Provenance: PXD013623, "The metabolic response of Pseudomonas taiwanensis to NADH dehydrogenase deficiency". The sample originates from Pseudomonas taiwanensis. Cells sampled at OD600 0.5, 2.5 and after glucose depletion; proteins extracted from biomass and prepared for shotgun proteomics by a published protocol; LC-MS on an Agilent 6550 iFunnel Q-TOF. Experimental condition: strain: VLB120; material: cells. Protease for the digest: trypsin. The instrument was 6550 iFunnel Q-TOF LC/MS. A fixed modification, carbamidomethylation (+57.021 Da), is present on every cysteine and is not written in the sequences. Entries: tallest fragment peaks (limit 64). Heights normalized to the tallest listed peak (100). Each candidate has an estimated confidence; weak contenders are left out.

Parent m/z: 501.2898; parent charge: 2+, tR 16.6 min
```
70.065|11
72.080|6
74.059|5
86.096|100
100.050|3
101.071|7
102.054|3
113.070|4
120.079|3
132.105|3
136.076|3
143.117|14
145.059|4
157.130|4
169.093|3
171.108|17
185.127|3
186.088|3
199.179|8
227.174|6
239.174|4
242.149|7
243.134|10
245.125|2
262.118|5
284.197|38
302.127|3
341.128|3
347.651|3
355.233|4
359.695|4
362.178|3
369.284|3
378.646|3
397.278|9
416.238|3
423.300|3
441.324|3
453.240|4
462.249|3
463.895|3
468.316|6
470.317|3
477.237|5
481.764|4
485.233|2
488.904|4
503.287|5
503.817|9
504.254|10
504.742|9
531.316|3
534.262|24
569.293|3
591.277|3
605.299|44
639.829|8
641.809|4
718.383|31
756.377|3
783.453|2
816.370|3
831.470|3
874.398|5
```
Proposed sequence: GLILAGGSGTR
P(correct): 50%
Also possible: GIILAGGSGTR, probability 50%
Neutral mass: 1000.565 Da
Annotation (first sequence):
immonium T 74.059
immonium L/I 86.096
a2 143.117
internal GS 145.059
internal LA 185.127
internal AGG 186.088
internal LI-CO 199.179
internal LI 227.174
internal LAG 242.149
b3 284.197
internal ILAG 355.233
y8(2+) 359.695
a4 369.284
b4 397.278
y9(2+) 416.238
b5 468.316
y5 477.237
y6 534.262
y7 605.299
y8 718.383
y9 831.470